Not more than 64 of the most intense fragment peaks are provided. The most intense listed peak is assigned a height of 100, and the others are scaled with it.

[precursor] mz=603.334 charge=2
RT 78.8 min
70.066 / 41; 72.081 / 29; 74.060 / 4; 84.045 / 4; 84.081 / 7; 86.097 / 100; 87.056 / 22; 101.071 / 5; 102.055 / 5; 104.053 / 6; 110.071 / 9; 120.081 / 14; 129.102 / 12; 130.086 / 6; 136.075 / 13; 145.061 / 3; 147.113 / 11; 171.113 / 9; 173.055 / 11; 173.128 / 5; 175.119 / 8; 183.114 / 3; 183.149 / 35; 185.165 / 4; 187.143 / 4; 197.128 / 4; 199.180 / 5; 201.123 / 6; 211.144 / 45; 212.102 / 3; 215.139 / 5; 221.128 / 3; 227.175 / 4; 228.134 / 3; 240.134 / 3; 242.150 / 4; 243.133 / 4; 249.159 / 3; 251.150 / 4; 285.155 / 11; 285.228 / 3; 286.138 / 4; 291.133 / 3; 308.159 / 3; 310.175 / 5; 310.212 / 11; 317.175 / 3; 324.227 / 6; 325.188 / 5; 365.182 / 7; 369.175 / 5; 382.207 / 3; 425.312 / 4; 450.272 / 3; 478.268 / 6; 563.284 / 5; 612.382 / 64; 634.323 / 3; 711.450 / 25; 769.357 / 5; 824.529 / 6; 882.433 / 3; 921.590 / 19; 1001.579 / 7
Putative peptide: LPLLAVC(pam)DYK, probability 99%
Formula: C56H92N12O15S | Intensity explained: 49% | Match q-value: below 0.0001 | Species: Homo sapiens | Precursor neutral mass: 1204.653 Da | Order taken from the database: L1-P2, A5-D8
Labelled peaks: 70.07 immonium P; 72.08 immonium V; 84.08 immonium K-NH3; 86.10 immonium L/I; 129.10 y1-H2O; 130.09 y1-NH3; 136.08 immonium Y; 147.11 y1; 171.11 int AV; 183.15 a2; 199.18 int LL-CO; 211.14 b2; 227.18 int LL; 310.18 y2; 324.23 b3; 769.36 y6; 882.43 y7

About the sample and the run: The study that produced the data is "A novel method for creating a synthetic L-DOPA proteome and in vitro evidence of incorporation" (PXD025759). The sample was sourced from Homo sapiens. Conditions of this sample: strain: SH-SY5Y; material: cell lysate tryptic digest (pooled, untreated cells); treatment: none (unconverted control digest); dose: none. Digest: trypsin. Analysis was carried out on Q Exactive.